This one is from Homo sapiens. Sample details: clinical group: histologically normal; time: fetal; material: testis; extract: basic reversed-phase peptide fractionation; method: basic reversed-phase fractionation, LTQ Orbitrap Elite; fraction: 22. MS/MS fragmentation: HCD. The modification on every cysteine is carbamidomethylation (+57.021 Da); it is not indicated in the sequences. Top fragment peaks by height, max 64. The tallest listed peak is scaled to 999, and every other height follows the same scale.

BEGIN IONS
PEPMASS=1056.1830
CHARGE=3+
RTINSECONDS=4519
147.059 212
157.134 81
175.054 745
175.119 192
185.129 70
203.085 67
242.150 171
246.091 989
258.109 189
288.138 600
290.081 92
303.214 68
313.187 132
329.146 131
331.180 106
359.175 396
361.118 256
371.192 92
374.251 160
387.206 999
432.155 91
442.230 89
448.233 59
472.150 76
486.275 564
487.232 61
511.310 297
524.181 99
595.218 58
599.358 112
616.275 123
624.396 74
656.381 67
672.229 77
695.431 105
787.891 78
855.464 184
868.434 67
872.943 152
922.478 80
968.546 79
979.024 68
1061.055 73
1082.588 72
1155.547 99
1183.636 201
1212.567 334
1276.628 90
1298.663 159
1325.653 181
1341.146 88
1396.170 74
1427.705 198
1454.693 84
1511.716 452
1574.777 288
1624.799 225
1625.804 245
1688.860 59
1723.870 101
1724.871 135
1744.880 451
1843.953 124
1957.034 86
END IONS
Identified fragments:
y1+	175.12
y2+	303.21
y3+	374.25
y4+	511.31
y5+	624.40
y6+	695.43
y7+	855.46
y8+	968.55
y9+	1082.59
y10+	1183.64
y11+	1298.66
y12+	1427.71
y13+	1574.78
y13++	787.89
y15+	1744.88
y15++	872.94
y16+	1843.95
y16++	922.48
y17+	1957.03
y17++	979.02
b1+	175.05
b2+	246.09
b3+	359.18
b4+	487.23
b5+	616.28
y24-NH3++	1396.17
a1+	147.06
a3+	331.18
int. AL-CO	157.13
int. AL	185.13
int. LQ	242.15
int. QE	258.11
int. CE	290.08
int. ALQ	313.19
int. QEA	329.15
int. EAC	361.12
int. LQE	371.19
int. ACEA	432.16
int. ALQE	442.23
int. CEAY	524.18
Plausible peptides:
  [Carbamyl]-MALQEACEAYLVGLFEDTNLCAIHAKR | highly likely
PTMs: carbamylation on the N-terminus; Chemical formula: C136H216N38O43S3; Calculated monoisotopic mass: 3165.5046 Da; Mass error: +7.1 ppm; Bond coverage: 21 of 26; Protein match: Histone H3.1 (H3C1, P68431); Stretches of unproven order: A6-Y10, G13-L14